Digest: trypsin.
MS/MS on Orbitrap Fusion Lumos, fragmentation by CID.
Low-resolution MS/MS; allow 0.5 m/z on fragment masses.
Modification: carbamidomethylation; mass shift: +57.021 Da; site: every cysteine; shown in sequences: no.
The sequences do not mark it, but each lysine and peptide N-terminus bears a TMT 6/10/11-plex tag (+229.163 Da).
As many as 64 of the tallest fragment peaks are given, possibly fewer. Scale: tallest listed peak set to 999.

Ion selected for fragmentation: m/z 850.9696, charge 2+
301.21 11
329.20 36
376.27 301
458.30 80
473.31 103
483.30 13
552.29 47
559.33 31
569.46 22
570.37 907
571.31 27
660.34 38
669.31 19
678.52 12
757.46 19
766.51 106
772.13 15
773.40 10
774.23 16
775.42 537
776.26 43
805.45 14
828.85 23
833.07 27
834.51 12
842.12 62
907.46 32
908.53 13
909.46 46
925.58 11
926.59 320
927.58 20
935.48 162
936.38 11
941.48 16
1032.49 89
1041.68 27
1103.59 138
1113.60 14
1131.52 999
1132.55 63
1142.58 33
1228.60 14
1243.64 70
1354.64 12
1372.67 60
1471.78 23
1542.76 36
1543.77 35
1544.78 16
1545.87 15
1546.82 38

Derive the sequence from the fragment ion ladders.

Precursor m/z = 850.9696, charge = 2+, neutral mass = 1699.925 Da.

y fragments, read from the C-terminus, starting with one water and one proton (19.018):
y1 376.27: +357.25 = K(+229.16)
y2 473.31: +97.04 = P
y3 570.37: +97.06 = P
y5 766.51: +196.14 = tentatively P + V, order unknown
y6 926.59: +160.08 = C(+57.02)
y7 1041.68: +115.09 = D
y8 1142.58: +100.90 = T
y9 1243.64: +101.06 = T
y10 1372.67: +129.03 = E
Last y -> MH+ (whole peptide): 328.26 = V with the terminal +229.16

From the N-terminus, the b series, with one proton (1.007) as its origin:
b1 329.20: +328.19 = V with the terminal +229.16
b2 458.30: +129.10 = E
b3 559.33: +101.03 = T
b4 660.34: +101.01 = T
b5 775.42: +115.08 = D
b6 935.48: +160.06 = C(+57.02)
b7 1032.49: +97.01 = P
b8 1131.52: +99.03 = V
b9 1228.60: +97.08 = P
From the last b ion to the whole peptide (MH+ - H2O): 454.32 = tentatively K(+229.16) + P, order unknown

The match is the peptide VETTDCPVPPK. Its calculated mass is 1699.922 Da.

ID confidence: very strong, 99%
Assigned peaks:
301.21	a1
329.20	b1
376.27	y1
458.30	b2
473.31	y2
552.29	y3-H2O
559.33	b3
570.37	y3
571.31	y3 iso1
660.34	b4
766.51	y5
775.42	b5
776.26	b5 iso1
842.12	p-H2O++
907.46	a6
909.46	y6-NH3
926.59	y6
927.58	y6 iso1
935.48	b6
936.38	b6 iso1
1032.49	b7
1041.68	y7
1103.59	a8
1131.52	b8
1132.55	b8 iso1
1142.58	y8
1228.60	b9
1243.64	y9
1354.64	y10-H2O
1372.67	y10